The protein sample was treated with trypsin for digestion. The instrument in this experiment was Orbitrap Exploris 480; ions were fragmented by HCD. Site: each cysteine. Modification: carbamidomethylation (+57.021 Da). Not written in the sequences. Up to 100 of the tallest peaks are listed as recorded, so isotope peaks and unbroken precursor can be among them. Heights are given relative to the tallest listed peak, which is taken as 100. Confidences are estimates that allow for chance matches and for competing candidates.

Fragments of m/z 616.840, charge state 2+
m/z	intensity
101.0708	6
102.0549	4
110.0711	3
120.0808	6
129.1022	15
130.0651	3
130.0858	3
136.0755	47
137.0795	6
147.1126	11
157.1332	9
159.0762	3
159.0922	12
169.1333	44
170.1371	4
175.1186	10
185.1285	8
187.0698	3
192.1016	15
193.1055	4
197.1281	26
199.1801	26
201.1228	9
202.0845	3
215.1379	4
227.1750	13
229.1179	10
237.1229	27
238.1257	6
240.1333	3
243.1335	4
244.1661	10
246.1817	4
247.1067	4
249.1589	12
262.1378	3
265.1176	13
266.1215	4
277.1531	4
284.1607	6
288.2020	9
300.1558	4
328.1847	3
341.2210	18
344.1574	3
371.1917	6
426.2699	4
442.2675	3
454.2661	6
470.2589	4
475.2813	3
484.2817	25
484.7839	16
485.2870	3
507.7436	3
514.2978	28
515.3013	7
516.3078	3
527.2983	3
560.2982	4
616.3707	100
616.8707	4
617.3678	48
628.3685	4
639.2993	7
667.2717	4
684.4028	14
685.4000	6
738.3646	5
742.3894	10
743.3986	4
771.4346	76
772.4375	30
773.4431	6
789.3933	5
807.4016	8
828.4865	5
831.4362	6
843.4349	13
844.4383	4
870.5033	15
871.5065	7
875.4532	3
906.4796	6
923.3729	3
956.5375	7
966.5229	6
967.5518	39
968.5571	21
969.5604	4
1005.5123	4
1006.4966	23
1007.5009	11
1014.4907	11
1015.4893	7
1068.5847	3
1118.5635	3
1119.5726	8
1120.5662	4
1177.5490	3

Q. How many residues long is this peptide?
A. 11 residues.

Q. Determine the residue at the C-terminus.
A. Lysine (K).

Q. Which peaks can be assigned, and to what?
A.
y(1)-18	129.1022
y(1)-17	130.0858
imm Y	136.0755
imm Y iso1	137.0795
y(1)	147.1126
imm W	159.0922
a(2)	199.1801
b(2)	227.1750
y(2)	244.1661
y(3)	341.2210
y(4)	527.2983
y(10)^2	560.2982
y(7)	742.3894
y(7) iso1	743.3986
y(8)	843.4349
y(8) iso1	844.4383
y(9)	1006.4966
y(9) iso1	1007.5009
y(10)	1119.5726
y(10) iso1	1120.5662

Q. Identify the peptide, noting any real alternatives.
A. LLYTGGTWPPK
Conf.: high, 95%
Runners-up: none found
Another precursor seems to contribute: YTPVSGIPELR, 2+, precursor 616.34. Ions: y(1) 175.1186, b(2) 265.1176, y(2) 288.2020, y(4) 514.2978, y(6) 684.4028, y(7) 771.4346, y(8) 870.5033, y(9) 967.5518